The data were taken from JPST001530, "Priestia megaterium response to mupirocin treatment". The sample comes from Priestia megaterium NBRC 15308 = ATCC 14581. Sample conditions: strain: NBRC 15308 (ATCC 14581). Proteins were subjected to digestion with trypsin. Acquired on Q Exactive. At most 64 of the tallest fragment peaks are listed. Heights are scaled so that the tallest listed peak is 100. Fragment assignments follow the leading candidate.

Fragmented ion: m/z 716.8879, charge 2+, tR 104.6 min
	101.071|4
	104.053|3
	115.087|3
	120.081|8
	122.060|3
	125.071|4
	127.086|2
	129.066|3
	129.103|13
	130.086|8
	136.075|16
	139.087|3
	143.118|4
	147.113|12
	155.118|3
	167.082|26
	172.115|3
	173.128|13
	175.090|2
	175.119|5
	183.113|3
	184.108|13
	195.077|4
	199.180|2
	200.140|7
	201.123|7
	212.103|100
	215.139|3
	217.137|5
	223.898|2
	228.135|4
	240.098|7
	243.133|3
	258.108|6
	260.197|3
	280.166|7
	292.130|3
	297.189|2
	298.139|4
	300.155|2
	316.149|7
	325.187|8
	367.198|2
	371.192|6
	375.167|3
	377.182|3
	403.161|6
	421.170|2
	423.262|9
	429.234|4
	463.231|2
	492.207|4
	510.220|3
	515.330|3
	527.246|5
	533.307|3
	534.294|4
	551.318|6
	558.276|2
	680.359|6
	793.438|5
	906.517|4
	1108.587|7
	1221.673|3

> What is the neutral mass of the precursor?
It comes to 1431.761 Da, via (m/z − 1.00728) × 2.

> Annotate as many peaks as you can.
imm Q 101.07; y1-H2O 129.10; y1-NH3 130.09; imm Y 136.08; y1 147.11; IS-CO internal 173.13; IS-H2O internal 183.11; a2 184.11; b2-NH3 195.08; NI-CO internal 200.14; IS internal 201.12; b2 212.10; IE-CO internal 215.14; NI internal 228.14; EQ-H2O internal 240.10; IE internal 243.13; EQ internal 258.11; y2 260.20; QY internal 292.13; a3 297.19; ISD-H2O internal 298.14; ISD internal 316.15; b3 325.19; IEQ internal 371.19; EQY-H2O internal 403.16; EQY internal 421.17; y3 423.26; ISDI internal 429.23; b5-NH3 510.22; b5 527.25; y4-H2O 533.31; y4-NH3 534.29; y4 551.32; y5 680.36; y6 793.44; y9 1108.59; y10 1221.67

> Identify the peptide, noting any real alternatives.
PNISDIIEQYLK (confident, 99%)

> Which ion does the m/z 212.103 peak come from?
For m/z 212.103, the assignment is b2: the first 2 residues (PN), charge 1+.

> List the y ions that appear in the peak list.
y1, y2, y3, y4, y5, y6, y9 and y10.

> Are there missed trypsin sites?
No, none.

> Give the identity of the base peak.
Ion: b2. m/z: 212.103. Corresponds to the first 2 residues (PN), charge 1+.